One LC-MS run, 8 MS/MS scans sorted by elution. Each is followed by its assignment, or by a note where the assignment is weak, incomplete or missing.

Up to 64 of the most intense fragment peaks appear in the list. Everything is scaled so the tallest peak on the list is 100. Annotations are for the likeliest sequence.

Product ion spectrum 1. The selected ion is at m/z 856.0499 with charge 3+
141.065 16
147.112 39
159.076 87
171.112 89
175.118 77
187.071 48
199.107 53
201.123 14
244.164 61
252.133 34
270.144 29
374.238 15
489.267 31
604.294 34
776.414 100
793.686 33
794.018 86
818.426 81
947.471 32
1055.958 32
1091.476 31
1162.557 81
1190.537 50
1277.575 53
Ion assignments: [(147.112, "y1 +K"), (374.238, "y3 +NI"), (489.267, "y4 +D"), (604.294, "y5 +D"), (818.426, "y7 +TL"), (947.471, "y8 +E"), (1162.557, "y11 +GSA"), (1277.575, "y12 +D"), (1055.958, "y18^2"), (1091.476, "y19^2 +A"), (1190.537, "y21^2 +PT"), (794.018, "y21^3"), (187.071, "b2 +GE"), (159.076, "a2"), (171.112, "int PT-CO"), (199.107, "int PT"), (252.133, "int PTA-H2O"), (270.144, "int PTA")]
First choice: GEPTAFQ(deam)SHM(ox)WDGSAETLDDNIK
Conf.: 70%
Lower-ranked matches: GEPTAFQSHM(ox)WDGSAETLDDNIK as its M+1 isotope (20%); something else (10%)

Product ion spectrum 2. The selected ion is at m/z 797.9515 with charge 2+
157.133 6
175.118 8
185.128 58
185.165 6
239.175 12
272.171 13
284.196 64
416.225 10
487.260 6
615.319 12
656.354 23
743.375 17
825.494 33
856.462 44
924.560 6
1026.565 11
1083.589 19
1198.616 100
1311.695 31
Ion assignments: [(175.118, "y1 +R"), (272.171, "y2 +P"), (416.225, "y4 +GS"), (487.260, "y5 +A"), (615.319, "y6 +Q"), (743.375, "y7 +Q"), (856.462, "y8 +L"), (1026.565, "y10 +GI"), (1083.589, "y11 +G"), (1198.616, "y12 +N(deam)"), (1311.695, "y13 +L"), (656.354, "y13^2"), (185.128, "b2 +IA"), (284.196, "b3 +V"), (157.133, "a2")]
First choice: IAVLN(deam)GGILQQAGSPR
Conf.: 90%

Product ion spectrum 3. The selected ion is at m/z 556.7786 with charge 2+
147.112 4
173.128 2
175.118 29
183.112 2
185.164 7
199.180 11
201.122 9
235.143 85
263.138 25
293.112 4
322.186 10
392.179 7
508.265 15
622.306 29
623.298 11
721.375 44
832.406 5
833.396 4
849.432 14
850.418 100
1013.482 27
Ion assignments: [(175.118, "y1 +R"), (322.186, "y2 +F"), (508.265, "y3 +W"), (622.306, "y4 +N"), (721.375, "y5 +V"), (850.418, "y6 +Q(deam)"), (1013.482, "y7 +Y"), (263.138, "b2 +VY"), (392.179, "b3 +Q(deam)"), (833.396, "y6-NH3"), (235.143, "a2"), (293.112, "int YQ(deam)")]
First choice: VYQ(deam)VNWFR
Conf.: 99%

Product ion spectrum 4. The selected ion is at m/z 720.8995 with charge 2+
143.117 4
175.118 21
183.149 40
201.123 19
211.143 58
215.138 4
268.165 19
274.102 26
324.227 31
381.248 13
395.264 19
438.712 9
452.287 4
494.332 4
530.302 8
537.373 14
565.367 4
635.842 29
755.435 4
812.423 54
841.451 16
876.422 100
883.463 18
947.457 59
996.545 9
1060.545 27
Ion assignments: [(175.118, "y1 +R"), (876.422, "y8"), (438.712, "y8^2"), (947.457, "y9 +A"), (1060.545, "y10 +L"), (635.842, "y12^2 +PL"), (268.165, "b3 +GLP"), (381.248, "b4 +L"), (494.332, "b5 +L"), (565.367, "b6 +A"), (812.423, "y8-CH4SO"), (883.463, "y9-CH4SO"), (996.545, "y10-CH4SO"), (143.117, "a2"), (537.373, "a6"), (183.149, "int LP-CO"), (211.143, "int LP"), (324.227, "int LPL"), (395.264, "int PLLA")]
First choice: GLPLLAPM(ox)SEIAGR
Conf.: 85%
Lower-ranked matches: something else (15%)

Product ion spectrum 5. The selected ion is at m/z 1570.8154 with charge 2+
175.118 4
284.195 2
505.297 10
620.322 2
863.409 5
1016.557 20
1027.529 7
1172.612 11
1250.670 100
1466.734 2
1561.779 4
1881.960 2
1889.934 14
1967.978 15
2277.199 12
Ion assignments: [(505.297, "y5"), (620.322, "y6 +D"), (1016.557, "y10"), (1250.670, "y12 +PH"), (1466.734, "y14 +TD"), (1967.978, "y19"), (2277.199, "y22 +PLV"), (284.195, "b3 +GIL"), (863.409, "b8"), (1172.612, "b11 +PLV"), (1889.934, "b18"), (1561.779, "precursor-NH3^2")]
First choice: GILAYSEEPLVSSDIVTDPHPSIVDSGLTK as its M+1 isotope
Conf.: 90%

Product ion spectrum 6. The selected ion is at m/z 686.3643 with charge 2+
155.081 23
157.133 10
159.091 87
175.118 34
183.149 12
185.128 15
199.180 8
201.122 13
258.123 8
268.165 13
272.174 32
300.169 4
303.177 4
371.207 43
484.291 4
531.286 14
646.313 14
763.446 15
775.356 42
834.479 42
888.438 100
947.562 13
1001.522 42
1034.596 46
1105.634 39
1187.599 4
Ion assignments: [(175.118, "y1 +R"), (303.177, "y3 +GA"), (531.286, "y5 +VE"), (646.313, "y6 +N(deam)"), (775.356, "y7 +E"), (888.438, "y8 +L"), (1001.522, "y9 +I"), (1187.599, "y10 +W"), (185.128, "b2 +IA"), (371.207, "b3 +W"), (484.291, "b4 +I"), (157.133, "a2"), (258.123, "int AW"), (272.174, "int WI-CO"), (300.169, "int WI"), (159.091, "imm(W)")]
First choice: IAWILEN(deam)VEGAR
Conf.: 99%

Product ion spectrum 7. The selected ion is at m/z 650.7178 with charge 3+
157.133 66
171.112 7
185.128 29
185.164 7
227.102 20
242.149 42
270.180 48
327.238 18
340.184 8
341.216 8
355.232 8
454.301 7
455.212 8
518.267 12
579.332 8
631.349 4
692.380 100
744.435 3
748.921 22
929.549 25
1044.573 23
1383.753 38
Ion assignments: [(1044.573, "y10"), (579.332, "y11^2 +L"), (1383.753, "y13 +PE"), (692.380, "y13^2"), (748.921, "y14^2 +I"), (185.128, "b2 +AI"), (242.149, "b3 +G"), (355.232, "b4 +L"), (454.301, "b5 +V"), (744.435, "b15-NH3^2"), (157.133, "a2"), (327.238, "a4"), (171.112, "int IG"), (227.102, "int PE"), (270.180, "int GLV"), (340.184, "int IPE")]
First choice: AIGLVIPELKGKLDGAAQ(deam)R
Conf.: 75%
Lower-ranked matches: something else (25%)

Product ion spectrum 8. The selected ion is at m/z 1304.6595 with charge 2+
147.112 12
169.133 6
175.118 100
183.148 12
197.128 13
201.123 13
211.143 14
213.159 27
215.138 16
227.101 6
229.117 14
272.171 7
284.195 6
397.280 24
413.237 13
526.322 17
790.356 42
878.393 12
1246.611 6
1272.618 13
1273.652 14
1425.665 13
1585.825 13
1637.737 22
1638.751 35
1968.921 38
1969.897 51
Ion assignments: [(147.112, "y1 +K"), (1425.665, "y13"), (1637.737, "y15 +PD"), (213.159, "b2 +VI"), (397.280, "b4 +IA"), (1638.751, "y15 13C")]
First choice: VIIALEPYAPDASELEEGESAIYK as its M+1 isotope
Conf.: 90%

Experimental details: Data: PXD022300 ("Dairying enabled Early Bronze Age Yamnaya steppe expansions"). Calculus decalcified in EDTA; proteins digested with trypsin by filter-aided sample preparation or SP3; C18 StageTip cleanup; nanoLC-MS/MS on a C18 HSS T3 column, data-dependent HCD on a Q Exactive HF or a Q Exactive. Enzyme used for proteolysis: trypsin. Which instrument? Q Exactive HF.